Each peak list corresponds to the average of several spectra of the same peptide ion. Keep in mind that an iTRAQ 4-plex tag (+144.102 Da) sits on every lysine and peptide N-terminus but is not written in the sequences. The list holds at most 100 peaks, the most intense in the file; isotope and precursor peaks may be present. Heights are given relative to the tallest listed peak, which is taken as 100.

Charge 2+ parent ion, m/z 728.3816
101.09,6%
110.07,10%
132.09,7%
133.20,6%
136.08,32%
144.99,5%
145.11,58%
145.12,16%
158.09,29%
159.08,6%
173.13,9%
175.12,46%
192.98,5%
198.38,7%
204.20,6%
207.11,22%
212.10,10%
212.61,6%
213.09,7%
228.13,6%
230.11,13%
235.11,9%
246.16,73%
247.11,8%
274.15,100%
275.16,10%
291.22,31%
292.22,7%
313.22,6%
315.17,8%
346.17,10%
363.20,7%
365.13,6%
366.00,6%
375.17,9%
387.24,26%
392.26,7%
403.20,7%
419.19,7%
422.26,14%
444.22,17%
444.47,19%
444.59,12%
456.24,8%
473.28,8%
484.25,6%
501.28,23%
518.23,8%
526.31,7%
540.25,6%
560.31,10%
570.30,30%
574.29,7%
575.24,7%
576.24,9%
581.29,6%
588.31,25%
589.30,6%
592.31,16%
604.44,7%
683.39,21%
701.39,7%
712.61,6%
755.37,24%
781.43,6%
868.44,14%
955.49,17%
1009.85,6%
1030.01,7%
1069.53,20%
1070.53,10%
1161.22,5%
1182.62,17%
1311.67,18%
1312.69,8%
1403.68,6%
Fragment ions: {"136.08": "imm Y", "145.11": "tag ion", "158.09": "y1-NH3+", "175.12": "y1+", "212.10": "int(TQ-H2O)", "228.13": "int(LN)", "230.11": "int(TQ)", "246.16": "a1+", "274.15": "b1+", "275.16": "b1+ iso1", "315.17": "int(LNS)", "346.17": "y3-NH3+", "363.20": "y3+", "387.24": "b2+", "473.28": "a3+", "484.25": "b3-NH3+", "501.28": "b3+", "560.31": "a4+", "570.30": "b4-H2O+", "574.29": "y5-H2O+", "588.31": "b4+", "589.30": "b4+ iso1", "592.31": "y5+", "683.39": "b5-H2O+", "701.39": "b5+", "755.37": "y6+", "868.44": "y7+", "955.49": "y8+", "1069.53": "y9+", "1070.53": "y9+ iso1", "1182.62": "y10+"}
Possible sequences:
* ELNSIYTQTSR (confident)
PTMs: only the fixed ones
Monoisotopic mass: 1454.7487 Da
Explained intensity: 63%
Source protein: MAR-binding filament-like protein 1 (MFP1, Q9LW85)
Residues: 301-311
Species: Arabidopsis thaliana
Order taken from the database: T7-Q8, T9-S10

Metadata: The sample was prepared from Arabidopsis thaliana. Which fragmentation method? HCD.